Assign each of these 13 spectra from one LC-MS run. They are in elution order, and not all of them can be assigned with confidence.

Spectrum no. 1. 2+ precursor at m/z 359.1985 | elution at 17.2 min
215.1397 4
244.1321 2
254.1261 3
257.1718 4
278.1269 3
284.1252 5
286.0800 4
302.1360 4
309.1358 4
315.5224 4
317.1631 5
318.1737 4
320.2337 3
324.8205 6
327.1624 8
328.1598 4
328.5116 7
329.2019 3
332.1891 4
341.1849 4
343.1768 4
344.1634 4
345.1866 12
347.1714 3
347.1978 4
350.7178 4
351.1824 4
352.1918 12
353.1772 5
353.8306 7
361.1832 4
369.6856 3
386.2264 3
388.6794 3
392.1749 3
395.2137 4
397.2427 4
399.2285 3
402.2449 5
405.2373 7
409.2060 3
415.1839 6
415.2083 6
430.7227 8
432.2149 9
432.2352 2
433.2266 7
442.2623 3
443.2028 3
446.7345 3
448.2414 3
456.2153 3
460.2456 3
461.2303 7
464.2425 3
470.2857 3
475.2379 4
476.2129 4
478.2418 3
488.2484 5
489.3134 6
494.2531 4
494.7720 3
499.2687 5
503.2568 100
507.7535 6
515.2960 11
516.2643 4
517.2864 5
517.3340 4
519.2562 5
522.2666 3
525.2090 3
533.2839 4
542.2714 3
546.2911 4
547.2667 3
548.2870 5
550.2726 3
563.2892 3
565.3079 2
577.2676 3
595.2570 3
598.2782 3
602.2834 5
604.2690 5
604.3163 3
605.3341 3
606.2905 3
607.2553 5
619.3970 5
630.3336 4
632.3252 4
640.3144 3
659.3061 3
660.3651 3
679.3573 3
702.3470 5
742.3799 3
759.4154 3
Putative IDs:
  TIAAEGR - 0.75
Fragment annotation: 215.14 b2, 343.18 y3-H2O, 361.18 y3, 432.21 y4, 503.26 y5

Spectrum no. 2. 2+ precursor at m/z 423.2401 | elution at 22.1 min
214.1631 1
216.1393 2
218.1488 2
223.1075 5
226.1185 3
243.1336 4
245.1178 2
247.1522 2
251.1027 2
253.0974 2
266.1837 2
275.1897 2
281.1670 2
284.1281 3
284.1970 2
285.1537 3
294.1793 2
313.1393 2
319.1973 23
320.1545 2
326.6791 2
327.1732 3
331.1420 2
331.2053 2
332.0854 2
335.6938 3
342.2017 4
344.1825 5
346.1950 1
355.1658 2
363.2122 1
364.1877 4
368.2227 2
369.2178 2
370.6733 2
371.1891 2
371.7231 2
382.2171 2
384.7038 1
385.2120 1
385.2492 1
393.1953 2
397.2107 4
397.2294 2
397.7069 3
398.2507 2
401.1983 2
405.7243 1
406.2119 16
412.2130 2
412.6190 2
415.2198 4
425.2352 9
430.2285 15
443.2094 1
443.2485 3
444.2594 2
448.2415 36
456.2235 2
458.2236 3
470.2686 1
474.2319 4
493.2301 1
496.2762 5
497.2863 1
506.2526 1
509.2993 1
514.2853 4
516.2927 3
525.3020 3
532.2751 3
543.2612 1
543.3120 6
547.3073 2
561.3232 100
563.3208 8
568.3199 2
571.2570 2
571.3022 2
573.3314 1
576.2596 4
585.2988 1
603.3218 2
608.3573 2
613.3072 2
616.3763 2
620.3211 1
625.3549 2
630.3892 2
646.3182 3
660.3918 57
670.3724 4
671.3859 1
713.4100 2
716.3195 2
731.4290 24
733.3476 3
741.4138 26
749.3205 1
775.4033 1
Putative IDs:
  NAVLETAK - 0.99
Fragment annotation: 218.15 y2, 243.13 int LE, 281.17 y5++, 284.20 int AVL, 285.15 b3, 319.20 y3, 342.20 int VLE, 344.18 int LET, 415.22 int LETA, 430.23 y4-H2O, 443.25 int VLET, 448.24 y4, 543.31 y5-H2O, 561.32 y5, 660.39 y6, 713.41 y7-H2O, 731.43 y7

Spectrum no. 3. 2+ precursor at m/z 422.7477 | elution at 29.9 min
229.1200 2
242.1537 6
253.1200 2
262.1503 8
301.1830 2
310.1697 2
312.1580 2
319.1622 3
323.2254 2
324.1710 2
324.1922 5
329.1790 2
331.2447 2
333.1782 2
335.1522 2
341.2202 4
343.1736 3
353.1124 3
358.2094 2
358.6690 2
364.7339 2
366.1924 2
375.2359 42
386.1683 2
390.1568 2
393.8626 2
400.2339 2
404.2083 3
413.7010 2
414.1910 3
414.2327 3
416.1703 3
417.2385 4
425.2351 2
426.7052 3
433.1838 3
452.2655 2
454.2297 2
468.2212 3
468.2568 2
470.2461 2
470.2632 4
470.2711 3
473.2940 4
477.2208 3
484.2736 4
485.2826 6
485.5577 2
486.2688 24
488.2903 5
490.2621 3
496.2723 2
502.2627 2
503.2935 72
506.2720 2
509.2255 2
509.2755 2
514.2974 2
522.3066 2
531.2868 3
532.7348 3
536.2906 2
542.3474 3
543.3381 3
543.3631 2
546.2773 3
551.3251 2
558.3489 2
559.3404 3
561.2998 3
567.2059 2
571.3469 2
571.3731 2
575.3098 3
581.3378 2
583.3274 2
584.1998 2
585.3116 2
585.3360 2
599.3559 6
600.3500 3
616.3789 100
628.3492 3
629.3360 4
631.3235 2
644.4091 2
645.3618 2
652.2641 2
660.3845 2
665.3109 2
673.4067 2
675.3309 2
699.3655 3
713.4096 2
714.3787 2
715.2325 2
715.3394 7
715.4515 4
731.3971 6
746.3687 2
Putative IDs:
  EVLQISR - 0.99
Fragment annotation: 229.12 b2, 262.15 y2, 324.19 b3-H2O, 341.22 int VLQ, 358.21 y3-NH3, 375.24 y3, 414.23 precursor-NH3++, 470.26 b4, 485.28 y4-H2O, 486.27 y4-NH3, 503.29 y4, 599.36 y5-NH3, 616.38 y5, 715.45 y6

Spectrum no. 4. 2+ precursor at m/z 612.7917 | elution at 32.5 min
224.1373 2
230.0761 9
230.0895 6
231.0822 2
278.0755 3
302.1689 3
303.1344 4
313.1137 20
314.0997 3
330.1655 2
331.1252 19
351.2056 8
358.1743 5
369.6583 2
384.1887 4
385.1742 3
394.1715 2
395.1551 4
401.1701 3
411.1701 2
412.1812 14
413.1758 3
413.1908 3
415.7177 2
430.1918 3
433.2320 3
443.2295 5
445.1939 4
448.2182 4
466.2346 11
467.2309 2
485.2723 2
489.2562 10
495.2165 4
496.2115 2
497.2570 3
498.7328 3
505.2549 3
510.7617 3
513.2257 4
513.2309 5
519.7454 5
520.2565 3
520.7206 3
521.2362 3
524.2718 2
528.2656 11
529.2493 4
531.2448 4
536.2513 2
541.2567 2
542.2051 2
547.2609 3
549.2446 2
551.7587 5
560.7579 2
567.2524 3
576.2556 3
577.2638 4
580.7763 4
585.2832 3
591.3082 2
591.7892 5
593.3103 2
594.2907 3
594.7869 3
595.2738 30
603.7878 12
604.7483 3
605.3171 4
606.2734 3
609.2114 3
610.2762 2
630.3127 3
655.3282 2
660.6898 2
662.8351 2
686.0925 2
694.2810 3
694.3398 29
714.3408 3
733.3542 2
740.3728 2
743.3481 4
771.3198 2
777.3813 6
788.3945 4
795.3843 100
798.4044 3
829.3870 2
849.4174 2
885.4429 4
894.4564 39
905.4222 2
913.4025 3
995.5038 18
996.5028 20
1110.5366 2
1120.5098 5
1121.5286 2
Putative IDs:
  NDTVTVEDGFK - 0.99
Fragment annotation: 230.08 b2, 231.08 b2 isotope, 302.17 int TVT, 303.13 a3, 313.11 b3-H2O, 314.10 b3-NH3, 330.17 int TVE, 331.13 b3, 351.21 y3, 401.17 int VEDG, 412.18 b4-H2O, 430.19 b4, 445.19 int TVED, 448.22 y4-H2O, 466.23 y4, 489.26 y9-H2O++, 513.23 b5-H2O, 531.24 b5, 547.26 y10-NH3++, 577.26 y5-H2O, 595.27 y5, 603.79 precursor-H2O++, 630.31 b6, 694.34 y6, 777.38 y7-H2O, 795.38 y7, 894.46 y8, 913.40 b9-H2O, 995.50 y9, 996.50 y9 isotope, 1110.54 y10

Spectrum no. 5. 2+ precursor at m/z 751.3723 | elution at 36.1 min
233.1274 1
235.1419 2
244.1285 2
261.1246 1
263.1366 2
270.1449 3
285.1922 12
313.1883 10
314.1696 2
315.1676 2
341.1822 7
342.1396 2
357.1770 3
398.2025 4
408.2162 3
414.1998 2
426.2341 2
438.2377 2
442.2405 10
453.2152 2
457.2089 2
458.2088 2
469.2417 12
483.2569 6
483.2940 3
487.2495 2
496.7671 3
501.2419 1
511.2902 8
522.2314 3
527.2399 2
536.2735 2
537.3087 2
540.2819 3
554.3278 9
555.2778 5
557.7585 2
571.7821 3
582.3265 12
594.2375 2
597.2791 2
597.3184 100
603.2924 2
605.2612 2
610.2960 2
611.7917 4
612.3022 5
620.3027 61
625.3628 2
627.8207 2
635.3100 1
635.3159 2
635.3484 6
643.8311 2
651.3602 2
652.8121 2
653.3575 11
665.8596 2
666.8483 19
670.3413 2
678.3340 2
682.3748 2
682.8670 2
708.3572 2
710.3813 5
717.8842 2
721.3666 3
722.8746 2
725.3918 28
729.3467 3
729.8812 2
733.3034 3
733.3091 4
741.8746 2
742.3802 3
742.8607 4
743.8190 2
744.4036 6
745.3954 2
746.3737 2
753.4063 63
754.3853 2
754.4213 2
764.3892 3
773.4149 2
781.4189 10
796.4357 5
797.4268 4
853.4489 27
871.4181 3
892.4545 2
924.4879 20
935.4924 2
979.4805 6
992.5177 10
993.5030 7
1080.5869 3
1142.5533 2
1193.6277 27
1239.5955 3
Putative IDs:
  YVPYSQEQVFNK - 0.99
Fragment annotation: 235.14 a2, 244.13 y2-NH3, 263.14 b2, 408.22 y3, 571.78 y9++, 610.30 b5, 611.79 y10-NH3++, 620.30 y10++, 635.35 y5, 742.86 precursor-NH3++, 746.37 y6-H2O, 764.39 y6, 892.45 y7, 979.48 y8, 1142.55 y9, 1239.60 y10

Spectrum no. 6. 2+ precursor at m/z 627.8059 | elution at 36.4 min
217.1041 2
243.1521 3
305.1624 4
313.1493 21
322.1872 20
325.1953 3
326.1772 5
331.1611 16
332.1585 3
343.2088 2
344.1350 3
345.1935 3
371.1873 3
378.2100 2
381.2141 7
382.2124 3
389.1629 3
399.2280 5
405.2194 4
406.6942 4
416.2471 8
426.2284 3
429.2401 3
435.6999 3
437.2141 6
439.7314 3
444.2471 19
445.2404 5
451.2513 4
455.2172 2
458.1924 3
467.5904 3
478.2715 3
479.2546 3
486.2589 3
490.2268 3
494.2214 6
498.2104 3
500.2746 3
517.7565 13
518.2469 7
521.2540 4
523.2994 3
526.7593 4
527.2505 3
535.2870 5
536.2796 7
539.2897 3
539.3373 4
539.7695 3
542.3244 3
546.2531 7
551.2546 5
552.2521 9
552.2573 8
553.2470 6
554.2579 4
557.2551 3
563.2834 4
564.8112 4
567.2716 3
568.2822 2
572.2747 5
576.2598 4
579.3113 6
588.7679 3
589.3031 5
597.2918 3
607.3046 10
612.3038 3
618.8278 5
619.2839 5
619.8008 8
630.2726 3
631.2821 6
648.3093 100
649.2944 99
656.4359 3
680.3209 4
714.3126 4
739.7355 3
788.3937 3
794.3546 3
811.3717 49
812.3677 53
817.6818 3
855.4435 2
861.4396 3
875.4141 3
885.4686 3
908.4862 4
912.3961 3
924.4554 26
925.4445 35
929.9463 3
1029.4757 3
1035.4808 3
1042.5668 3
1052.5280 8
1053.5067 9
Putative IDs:
  TTQLYPNDFR - 0.99
Fragment annotation: 305.16 y2-NH3, 313.15 b3-H2O, 322.19 y2, 331.16 b3, 416.25 a4, 437.21 y3, 444.25 b4, 517.76 y8-H2O++, 518.25 y8-NH3++, 526.76 y8++, 551.25 y4, 568.28 y9-H2O++, 579.31 a5, 589.30 b5-H2O, 607.30 b5, 631.28 y5-NH3, 648.31 y5, 811.37 y6, 924.46 y7, 1035.48 y8-NH3

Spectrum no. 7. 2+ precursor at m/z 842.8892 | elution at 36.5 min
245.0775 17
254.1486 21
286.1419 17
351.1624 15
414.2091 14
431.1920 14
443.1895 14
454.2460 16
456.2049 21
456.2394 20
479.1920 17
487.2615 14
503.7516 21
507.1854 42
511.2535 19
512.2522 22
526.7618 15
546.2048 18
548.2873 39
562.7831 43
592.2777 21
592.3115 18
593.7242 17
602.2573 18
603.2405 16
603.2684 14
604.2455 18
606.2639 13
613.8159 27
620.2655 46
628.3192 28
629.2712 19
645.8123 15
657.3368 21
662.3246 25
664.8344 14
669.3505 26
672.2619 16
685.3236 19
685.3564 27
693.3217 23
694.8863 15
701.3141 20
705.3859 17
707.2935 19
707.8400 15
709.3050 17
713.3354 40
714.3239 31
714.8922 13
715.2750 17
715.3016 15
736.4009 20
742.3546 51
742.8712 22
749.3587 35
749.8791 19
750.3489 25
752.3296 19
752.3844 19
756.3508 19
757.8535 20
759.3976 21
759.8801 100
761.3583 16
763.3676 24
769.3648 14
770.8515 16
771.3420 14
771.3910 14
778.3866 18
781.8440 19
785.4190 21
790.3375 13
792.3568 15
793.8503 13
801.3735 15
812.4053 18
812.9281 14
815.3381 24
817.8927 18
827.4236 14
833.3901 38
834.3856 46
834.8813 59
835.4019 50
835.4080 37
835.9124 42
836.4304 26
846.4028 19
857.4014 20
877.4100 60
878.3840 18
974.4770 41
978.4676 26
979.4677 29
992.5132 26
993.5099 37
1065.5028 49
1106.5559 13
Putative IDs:
  SSM[+15.9949]NALSTGASNPFER - 0.90
Fragment annotation: 443.19 b5-CH4SO, 479.19 a5, 507.19 b5, 548.29 y4, 592.28 a6, 602.26 b6-H2O, 603.24 b6-NH3, 620.27 b6, 662.32 y5, 707.29 b7, 749.36 y6, 790.34 b8-H2O, 801.37 b9-CH4SO, 834.39 precursor-NH3++, 834.88 precursor-NH3++ isotope, 877.41 y8, 978.47 y9, 979.47 y9 isotope, 1065.50 y10

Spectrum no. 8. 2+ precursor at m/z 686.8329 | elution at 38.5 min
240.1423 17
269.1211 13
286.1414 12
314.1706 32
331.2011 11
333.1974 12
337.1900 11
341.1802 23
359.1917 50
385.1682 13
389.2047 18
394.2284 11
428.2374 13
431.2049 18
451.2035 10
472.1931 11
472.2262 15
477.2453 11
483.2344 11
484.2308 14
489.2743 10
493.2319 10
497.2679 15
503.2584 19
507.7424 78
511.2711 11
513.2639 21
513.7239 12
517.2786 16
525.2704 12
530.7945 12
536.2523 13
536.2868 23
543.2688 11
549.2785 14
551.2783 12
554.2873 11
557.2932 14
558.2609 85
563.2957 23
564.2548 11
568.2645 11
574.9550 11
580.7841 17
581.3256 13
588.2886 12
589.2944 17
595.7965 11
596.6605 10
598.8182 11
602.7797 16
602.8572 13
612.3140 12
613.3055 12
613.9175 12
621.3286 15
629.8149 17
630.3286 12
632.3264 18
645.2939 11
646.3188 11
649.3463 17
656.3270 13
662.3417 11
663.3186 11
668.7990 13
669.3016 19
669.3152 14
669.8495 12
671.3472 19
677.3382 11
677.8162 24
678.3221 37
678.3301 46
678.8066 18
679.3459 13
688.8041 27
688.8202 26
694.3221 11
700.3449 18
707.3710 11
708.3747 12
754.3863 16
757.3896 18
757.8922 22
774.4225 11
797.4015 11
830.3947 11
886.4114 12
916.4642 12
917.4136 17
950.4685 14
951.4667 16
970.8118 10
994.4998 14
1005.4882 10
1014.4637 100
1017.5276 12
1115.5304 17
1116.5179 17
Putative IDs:
  GTVTPSFM[+15.9949]FNQK - 0.90
Fragment annotation: 286.14 int TPS, 341.18 b4-H2O, 359.19 b4, 507.74 y8++, 525.27 b6-H2O, 536.29 y4, 543.27 b6, 558.26 y9++, 677.82 precursor-H2O++, 678.32 precursor-NH3++, 830.39 y6, 917.41 y7, 950.47 y8-CH4SO, 951.47 y8-CH4SO isotope, 1014.46 y8, 1115.53 y9

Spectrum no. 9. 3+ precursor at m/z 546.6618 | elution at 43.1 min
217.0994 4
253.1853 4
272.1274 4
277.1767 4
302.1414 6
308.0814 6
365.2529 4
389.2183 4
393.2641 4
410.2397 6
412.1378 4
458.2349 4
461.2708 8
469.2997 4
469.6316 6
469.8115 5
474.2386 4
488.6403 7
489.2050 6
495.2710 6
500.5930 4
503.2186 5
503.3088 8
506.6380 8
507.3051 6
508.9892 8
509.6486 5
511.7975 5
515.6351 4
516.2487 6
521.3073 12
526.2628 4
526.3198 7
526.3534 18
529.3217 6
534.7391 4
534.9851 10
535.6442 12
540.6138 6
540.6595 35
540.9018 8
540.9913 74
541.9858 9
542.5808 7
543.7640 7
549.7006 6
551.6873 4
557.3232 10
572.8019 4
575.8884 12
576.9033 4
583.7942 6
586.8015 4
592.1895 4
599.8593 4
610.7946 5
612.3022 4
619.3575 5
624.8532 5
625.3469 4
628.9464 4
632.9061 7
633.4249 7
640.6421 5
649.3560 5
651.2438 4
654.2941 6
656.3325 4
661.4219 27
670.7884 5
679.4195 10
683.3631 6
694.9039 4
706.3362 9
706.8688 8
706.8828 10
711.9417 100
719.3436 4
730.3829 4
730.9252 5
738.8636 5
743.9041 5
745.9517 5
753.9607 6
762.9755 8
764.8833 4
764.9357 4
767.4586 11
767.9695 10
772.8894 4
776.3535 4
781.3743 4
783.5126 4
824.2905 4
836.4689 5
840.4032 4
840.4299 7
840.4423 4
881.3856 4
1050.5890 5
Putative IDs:
  NTTGNVLRPALQIIK - 0.90
Fragment annotation: 410.24 int PALQ, 469.81 y8++, 526.35 y9++, 540.66 precursor-H2O+++, 540.99 precursor-NH3+++, 575.89 y10++, 632.91 y11++, 661.42 y12++, 711.94 y13++, 753.96 y14-NH3++

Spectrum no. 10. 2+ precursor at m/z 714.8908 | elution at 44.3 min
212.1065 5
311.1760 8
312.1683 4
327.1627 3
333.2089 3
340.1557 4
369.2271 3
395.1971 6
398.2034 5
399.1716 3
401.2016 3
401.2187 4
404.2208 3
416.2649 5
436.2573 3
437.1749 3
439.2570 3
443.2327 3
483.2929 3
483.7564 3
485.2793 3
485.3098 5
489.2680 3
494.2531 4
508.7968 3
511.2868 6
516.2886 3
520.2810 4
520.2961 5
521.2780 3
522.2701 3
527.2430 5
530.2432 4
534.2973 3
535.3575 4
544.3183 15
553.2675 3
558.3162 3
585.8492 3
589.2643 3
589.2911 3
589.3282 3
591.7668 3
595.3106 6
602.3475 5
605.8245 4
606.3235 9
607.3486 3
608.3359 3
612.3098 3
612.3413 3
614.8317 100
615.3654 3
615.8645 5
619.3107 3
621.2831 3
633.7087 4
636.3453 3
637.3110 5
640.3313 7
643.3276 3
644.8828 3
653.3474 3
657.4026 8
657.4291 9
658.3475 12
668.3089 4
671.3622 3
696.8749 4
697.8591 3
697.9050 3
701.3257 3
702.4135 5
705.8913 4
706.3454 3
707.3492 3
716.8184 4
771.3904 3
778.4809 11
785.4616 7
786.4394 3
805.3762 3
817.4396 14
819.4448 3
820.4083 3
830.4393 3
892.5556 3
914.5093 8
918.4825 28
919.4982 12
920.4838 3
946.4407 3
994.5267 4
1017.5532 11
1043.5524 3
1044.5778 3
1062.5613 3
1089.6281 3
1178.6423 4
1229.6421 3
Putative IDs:
  LSPNVTDITEIAR - 0.99
Fragment annotation: 395.20 b4-NH3, 398.20 int SPNV, 483.29 a5, 494.25 b5-NH3, 511.29 b5, 527.24 int PNVTD, 589.33 y5, 595.31 b6-NH3, 605.82 y11-H2O++, 606.32 y11-NH3++, 612.34 b6, 614.83 y11++, 640.33 int PNVTDI, 658.35 y12++, 702.41 y6, 705.89 precursor-H2O++, 817.44 y7, 918.48 y8, 1017.55 y9

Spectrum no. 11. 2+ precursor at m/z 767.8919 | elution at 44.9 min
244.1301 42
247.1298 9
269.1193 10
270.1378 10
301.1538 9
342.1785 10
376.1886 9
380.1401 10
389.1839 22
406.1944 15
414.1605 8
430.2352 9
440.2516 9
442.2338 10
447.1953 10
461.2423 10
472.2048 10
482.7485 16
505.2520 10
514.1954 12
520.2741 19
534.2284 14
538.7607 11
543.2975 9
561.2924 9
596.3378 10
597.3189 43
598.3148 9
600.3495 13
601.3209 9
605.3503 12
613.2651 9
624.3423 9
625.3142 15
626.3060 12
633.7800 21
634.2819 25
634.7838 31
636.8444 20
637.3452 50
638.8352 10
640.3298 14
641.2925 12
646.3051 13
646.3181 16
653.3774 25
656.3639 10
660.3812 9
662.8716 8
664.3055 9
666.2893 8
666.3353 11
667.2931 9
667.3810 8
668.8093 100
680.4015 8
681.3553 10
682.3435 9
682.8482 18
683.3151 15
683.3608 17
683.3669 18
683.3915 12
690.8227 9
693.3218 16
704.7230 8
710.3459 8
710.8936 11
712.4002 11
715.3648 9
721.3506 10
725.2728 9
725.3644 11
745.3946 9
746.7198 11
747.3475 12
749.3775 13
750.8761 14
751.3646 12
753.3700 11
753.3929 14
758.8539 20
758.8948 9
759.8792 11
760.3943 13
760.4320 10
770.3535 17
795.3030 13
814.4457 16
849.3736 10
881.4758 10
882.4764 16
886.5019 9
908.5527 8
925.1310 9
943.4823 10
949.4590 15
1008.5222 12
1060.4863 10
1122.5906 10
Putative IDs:
  SEYVLEVDITPNR - 0.90
Fragment annotation: 380.14 b3, 520.27 y9-NH3++, 600.35 y5, 715.36 y6, 721.35 b6, 758.89 precursor-H2O++, 814.45 y7, 943.48 y8

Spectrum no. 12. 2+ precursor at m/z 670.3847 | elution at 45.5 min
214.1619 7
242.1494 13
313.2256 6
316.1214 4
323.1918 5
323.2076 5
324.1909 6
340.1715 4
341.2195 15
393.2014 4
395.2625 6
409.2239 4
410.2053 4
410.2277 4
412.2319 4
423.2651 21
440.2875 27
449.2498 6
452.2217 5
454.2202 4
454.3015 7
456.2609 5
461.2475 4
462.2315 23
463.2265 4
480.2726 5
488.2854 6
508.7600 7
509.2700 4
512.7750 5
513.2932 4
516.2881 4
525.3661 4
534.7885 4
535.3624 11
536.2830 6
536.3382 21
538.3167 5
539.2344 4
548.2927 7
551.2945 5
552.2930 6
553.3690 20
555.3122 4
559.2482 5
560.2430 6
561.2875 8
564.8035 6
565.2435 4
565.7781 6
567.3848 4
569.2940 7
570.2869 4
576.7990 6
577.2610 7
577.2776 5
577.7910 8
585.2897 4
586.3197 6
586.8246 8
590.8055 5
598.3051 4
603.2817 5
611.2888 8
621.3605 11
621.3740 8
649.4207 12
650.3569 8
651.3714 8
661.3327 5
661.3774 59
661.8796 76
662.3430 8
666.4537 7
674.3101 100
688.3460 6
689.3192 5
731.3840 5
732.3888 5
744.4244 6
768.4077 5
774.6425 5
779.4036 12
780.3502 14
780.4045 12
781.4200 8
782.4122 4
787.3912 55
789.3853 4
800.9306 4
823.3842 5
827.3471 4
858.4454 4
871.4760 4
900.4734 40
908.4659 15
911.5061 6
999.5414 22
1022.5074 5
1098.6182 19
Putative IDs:
  QIVVILPDTGER - 0.50
  QIVVLLPDTGER - 0.50
The sequence fits with Ile and with Leu.
Fragment annotation (first sequence): 242.15 b2, 313.23 a3, 323.21 b3-H2O, 324.19 b3-NH3, 341.22 b3, 423.27 b4-NH3, 440.29 b4, 462.23 y4, 535.36 b5-H2O, 536.34 b5-NH3, 553.37 b5, 559.25 y5-H2O, 577.26 y5, 649.42 b6-NH3, 661.38 precursor-H2O++, 661.88 precursor-NH3++, 666.45 b6, 674.31 y6, 787.39 y7, 900.47 y8, 999.54 y9, 1098.62 y10

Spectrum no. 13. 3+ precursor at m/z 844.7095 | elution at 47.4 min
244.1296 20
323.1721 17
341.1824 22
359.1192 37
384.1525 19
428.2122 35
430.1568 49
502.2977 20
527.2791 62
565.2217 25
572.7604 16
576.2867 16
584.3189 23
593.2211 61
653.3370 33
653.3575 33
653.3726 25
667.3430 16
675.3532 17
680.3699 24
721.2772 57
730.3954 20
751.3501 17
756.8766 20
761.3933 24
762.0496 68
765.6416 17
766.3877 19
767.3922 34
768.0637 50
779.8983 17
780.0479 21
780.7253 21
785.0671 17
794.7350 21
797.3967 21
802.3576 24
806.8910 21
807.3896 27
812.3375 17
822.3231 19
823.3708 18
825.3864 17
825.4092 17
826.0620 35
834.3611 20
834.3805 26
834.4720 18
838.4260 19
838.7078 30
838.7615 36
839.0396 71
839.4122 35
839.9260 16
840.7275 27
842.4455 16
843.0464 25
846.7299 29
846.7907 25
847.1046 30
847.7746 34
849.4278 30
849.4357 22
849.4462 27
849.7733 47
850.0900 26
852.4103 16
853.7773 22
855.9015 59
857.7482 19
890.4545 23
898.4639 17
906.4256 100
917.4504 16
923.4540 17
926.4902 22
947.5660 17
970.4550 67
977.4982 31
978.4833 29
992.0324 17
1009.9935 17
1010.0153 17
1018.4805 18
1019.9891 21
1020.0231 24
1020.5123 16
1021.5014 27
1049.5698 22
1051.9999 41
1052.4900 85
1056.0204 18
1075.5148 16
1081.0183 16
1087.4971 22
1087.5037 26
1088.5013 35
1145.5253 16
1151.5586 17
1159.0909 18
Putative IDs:
  GADDAYQTGSALISFHM[+15.9949]PFNDMK - 0.85
Fragment annotation: 359.12 b4, 430.16 b5, 565.22 a6, 593.22 b6, 721.28 b7, 751.35 y6, 822.32 b8, 834.38 y7-CH4SO, 838.71 precursor-H2O+++, 839.04 precursor-NH3+++, 855.90 y15++, 906.43 y16++, 970.46 y17++, 1087.50 y19++

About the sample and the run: Taxonomy: Phocaeicola dorei CL02T00C15. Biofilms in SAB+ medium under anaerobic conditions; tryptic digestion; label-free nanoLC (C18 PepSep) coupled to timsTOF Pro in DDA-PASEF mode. Experimental condition: strain: CL02T00C15; medium: SAB+ broth. Digestion enzyme: trypsin. Spectrometer: timsTOF Pro.